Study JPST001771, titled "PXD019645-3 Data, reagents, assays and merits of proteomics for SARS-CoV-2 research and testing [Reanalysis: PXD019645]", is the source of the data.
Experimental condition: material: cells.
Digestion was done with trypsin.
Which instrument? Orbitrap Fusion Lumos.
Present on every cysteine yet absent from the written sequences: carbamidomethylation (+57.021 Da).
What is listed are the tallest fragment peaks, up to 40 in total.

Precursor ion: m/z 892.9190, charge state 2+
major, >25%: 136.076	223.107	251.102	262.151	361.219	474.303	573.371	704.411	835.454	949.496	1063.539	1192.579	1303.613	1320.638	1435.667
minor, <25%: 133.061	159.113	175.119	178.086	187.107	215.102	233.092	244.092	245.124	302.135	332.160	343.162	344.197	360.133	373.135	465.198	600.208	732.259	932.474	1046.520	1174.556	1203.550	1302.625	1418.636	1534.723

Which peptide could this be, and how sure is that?
YSVDQENNMMVLVSR [secure, 99%]

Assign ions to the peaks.
136.076 -> imm Y, 159.113 -> int SV-CO, 175.119 -> y1+, 187.107 -> int SV, 215.102 -> int VD, 223.107 -> a2+, 233.092 -> b2-H2O+, 244.092 -> int DQ, 245.124 -> y2-NH3+, 251.102 -> b2+, 262.151 -> y2+, 302.135 -> int SVD, 332.160 -> b3-H2O+, 343.162 -> int VDQ, 344.197 -> int MVL, 360.133 -> int NNM, 361.219 -> y3+, 373.135 -> int DQE, 465.198 -> b4+, 474.303 -> y4+, 573.371 -> y5+, 704.411 -> y6+, 835.454 -> y7+, 932.474 -> y8-NH3+, 949.496 -> y8+, 1046.520 -> y9-NH3+, 1063.539 -> y9+, 1192.579 -> y10+, 1302.625 -> y11-H2O+, 1303.613 -> y11-NH3+, 1320.638 -> y11+, 1418.636 -> y12-NH3+, 1435.667 -> y12+, 1534.723 -> y13+

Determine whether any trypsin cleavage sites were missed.
There are none.

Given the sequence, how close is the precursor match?
Since the calculated m/z is 892.9189, the error works out to +0.1 ppm.

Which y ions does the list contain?
y1, y2, y3, y4, y5, y6, y7, y8, y9, y10, y11, y12 and y13.

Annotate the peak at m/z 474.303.
Assignment for m/z 474.303: y4+, i.e. the last 4 residues (LVSR), charge 1+.